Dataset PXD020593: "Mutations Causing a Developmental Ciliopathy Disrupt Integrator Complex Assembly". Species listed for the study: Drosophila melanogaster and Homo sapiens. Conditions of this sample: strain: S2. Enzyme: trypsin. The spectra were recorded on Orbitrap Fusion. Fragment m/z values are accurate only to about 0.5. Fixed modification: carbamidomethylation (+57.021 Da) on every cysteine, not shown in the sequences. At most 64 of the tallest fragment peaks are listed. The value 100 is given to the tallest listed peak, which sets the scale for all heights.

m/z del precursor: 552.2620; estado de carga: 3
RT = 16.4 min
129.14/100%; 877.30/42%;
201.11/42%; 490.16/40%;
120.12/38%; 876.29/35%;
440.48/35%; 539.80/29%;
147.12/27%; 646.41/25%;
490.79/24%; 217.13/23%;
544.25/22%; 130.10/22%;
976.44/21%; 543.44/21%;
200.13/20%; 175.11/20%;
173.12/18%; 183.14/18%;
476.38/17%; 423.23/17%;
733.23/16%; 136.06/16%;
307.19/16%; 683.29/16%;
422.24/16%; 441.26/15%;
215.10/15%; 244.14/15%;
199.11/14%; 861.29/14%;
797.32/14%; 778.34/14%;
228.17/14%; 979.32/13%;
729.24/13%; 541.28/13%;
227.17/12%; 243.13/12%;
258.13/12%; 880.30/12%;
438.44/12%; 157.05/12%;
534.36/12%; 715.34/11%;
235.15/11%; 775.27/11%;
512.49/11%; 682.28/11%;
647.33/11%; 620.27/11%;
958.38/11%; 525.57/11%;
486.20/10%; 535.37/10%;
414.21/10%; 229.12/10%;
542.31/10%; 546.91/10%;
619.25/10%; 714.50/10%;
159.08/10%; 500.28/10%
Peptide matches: {"FEHLSHEVVVDQES": "99%"}
Elemental formula: C72H107N19O26
Theoretical neutral mass: 1653.7635 Da
Precursor mass error: +0.4 ppm
Bond coverage: 5 of 13
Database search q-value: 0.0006
Protein match: Ada2a-containing complex component 1 (Atac1, Q9VM59)
Residues: 343-356
Taxon: Drosophila melanogaster
Identified fragments:
- 235.15: y2
- 414.21: b3
- 880.30: b7
- 440.48: b7 2+
- 979.32: b8
- 490.16: b8 2+
- 539.80: b9 2+
- 217.13: y2-H2O
- 775.27: y7 or b13 2+
- 120.12: F immonium